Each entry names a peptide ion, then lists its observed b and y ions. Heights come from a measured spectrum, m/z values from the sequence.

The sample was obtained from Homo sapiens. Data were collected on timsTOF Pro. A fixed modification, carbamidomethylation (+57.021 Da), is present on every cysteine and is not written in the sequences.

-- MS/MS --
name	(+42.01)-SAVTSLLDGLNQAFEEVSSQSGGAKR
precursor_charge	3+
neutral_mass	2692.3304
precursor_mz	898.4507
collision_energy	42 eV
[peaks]
[990.47,100] = y19++,
[1103.56,58] = y21++,
[439.23,56] = y9++,
[1047.02,38] = y20++,
[488.24,35] = b5,
[601.32,33] = b6,
[904.45,32] = y17++

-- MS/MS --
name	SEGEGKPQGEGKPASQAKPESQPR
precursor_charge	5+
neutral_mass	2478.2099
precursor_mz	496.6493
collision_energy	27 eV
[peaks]
[217.08,100] = b2,
[487.26,90] = y4,
[713.36,90] = y6,
[357.18,86] = y6++,
[616.30,86] = y5,
[897.96,77] = y17++,
[841.45,71] = y7,
[599.81,70] = y11++,
[648.34,59] = y12++,
[740.90,51] = y14++,
[784.37,33] = b16++,
[1127.58,30] = y10,
[421.23,25] = y7++,
[1295.67,24] = y12,
[712.39,14] = y13++,
[564.29,13] = y10++,
[833.93,13] = y16++

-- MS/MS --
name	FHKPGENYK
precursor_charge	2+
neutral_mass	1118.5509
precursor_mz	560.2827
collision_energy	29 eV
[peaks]
[707.34,100] = y6,
[285.13,64] = b2,
[835.43,62] = y7,
[413.23,40] = b3,
[424.22,26] = y3

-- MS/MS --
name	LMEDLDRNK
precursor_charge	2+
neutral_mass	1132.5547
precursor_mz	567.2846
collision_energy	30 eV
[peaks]
[760.39,100] = y6,
[532.28,95] = y4,
[645.37,89] = y5,
[889.44,85] = y7,
[374.17,78] = b3,
[417.26,77] = y3,
[489.20,72] = b4,
[1020.48,65] = y8,
[873.41,40] = b7,
[717.31,28] = b6

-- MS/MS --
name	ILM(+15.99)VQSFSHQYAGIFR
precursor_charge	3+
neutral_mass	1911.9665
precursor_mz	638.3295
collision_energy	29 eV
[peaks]
[539.78,100] = y9++,
[656.83,91] = y11++,
[770.39,83] = y13++,
[1312.64,69] = y11,
[613.31,68] = y10++,
[900.45,62] = y15++,
[1225.61,28] = y10,
[1078.54,14] = y9

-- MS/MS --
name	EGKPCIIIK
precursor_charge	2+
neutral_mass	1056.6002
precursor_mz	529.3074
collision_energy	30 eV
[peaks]
[743.45,100] = y6,
[572.25,76] = b5,
[798.42,75] = b7,
[685.33,64] = b6,
[373.28,62] = y3,
[646.40,58] = y5,
[486.36,51] = y4,
[260.20,29] = y2,
[412.22,26] = b4,
[315.17,14] = b3

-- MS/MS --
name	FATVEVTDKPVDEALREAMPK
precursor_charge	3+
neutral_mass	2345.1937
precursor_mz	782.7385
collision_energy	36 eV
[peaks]
[320.16,100] = b3,
[458.26,84] = y8++,
[964.49,64] = y17++,
[899.97,60] = y16++,
[422.74,56] = y7++,
[580.29,47] = y10++,
[799.91,44] = y14++,
[850.44,44] = y15++,
[742.40,42] = y13++,
[986.50,42] = b18++,
[678.35,37] = y12++,
[1100.07,37] = y20++,
[446.24,36] = y4,
[950.99,35] = b17++,
[1052.03,35] = b19++,
[1064.55,33] = y19++,
[548.27,33] = b5,
[419.23,31] = b4,
[1483.79,29] = y13,
[522.78,26] = y9++,
[1355.70,24] = y12,
[991.51,21] = b9,
[915.51,18] = y8,
[863.41,16] = b8,
[1502.74,16] = b14,
[1159.58,16] = y10,
[647.34,15] = b6,
[375.21,14] = y3,
[731.39,7] = y6,
[1014.03,7] = y18++

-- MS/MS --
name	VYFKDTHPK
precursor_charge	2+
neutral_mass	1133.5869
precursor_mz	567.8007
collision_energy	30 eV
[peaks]
[482.27,100] = y4,
[891.44,97] = b7,
[725.39,88] = y6,
[872.46,79] = y7,
[597.30,60] = y5,
[381.22,52] = y3,
[263.14,42] = b2,
[1035.53,35] = y8,
[244.17,30] = y2,
[653.33,23] = b5,
[410.21,20] = b3

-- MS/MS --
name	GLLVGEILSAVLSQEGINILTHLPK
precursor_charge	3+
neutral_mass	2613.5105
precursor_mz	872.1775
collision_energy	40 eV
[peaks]
[1116.63,100] = y21++,
[284.20,87] = b3,
[795.50,73] = b8,
[910.52,73] = y17++,
[1023.60,67] = y19++,
[867.00,63] = y16++,
[494.31,57] = y4,
[831.48,57] = y15++,
[708.44,55] = y6,
[1105.67,53] = y10,
[1166.17,52] = y22++,
[440.29,51] = b5,
[357.25,50] = y3,
[383.27,50] = b4,
[967.06,48] = y18++,
[935.57,47] = y8,
[1234.71,45] = b24++,
[1048.65,43] = y9,
[1165.72,39] = b12,
[1562.89,38] = y14,
[569.33,37] = b6,
[1362.77,36] = y12,
[244.17,35] = y2,
[468.29,35] = y8++,
[595.36,34] = y5,
[682.41,31] = b7,
[781.95,28] = y14++,
[1222.71,19] = y23++,
[1088.12,10] = y20++,
[298.18,9] = y5++,
[1234.72,9] = y11,
[1449.81,9] = y13

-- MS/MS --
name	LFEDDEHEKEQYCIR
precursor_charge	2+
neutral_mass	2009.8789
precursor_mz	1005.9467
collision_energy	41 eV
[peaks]
[1143.50,100] = b9,
[620.26,76] = b5,
[1262.59,48] = y9,
[1506.66,40] = y11,
[1391.64,18] = y10

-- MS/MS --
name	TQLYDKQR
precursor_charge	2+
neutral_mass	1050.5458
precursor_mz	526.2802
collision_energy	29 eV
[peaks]
[230.11,100] = b2,
[343.20,75] = b3,
[822.45,73] = y6,
[709.36,58] = y5,
[546.30,51] = y4,
[431.27,42] = y3,
[506.26,29] = b4,
[950.51,11] = y7

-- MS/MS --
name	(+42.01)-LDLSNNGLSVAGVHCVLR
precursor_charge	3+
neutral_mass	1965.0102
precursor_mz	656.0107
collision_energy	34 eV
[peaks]
[748.39,100] = y14++,
[839.91,98] = b16++,
[505.78,97] = y9++,
[699.33,95] = b6,
[456.25,90] = y8++,
[956.47,90] = b9,
[756.35,81] = b7,
[585.29,73] = b5,
[1010.56,18] = y9,
[1183.60,16] = b12

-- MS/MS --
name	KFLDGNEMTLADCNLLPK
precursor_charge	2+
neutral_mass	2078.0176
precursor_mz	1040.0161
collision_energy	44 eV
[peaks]
[1220.60,100] = b11,
[389.25,92] = b3,
[504.28,69] = b4,
[930.47,69] = y8,
[1275.64,67] = y11,
[357.25,59] = y3,
[804.39,56] = b7,
[744.41,53] = y6,
[470.33,51] = y4,
[1149.56,51] = b10,
[1335.62,51] = b12,
[859.43,47] = y7,
[935.43,45] = b8,
[1043.56,43] = y9,
[1144.60,41] = y10,
[675.35,29] = b6,
[1690.78,28] = y15,
[561.30,25] = b5,
[1404.69,13] = y12,
[1575.75,12] = y14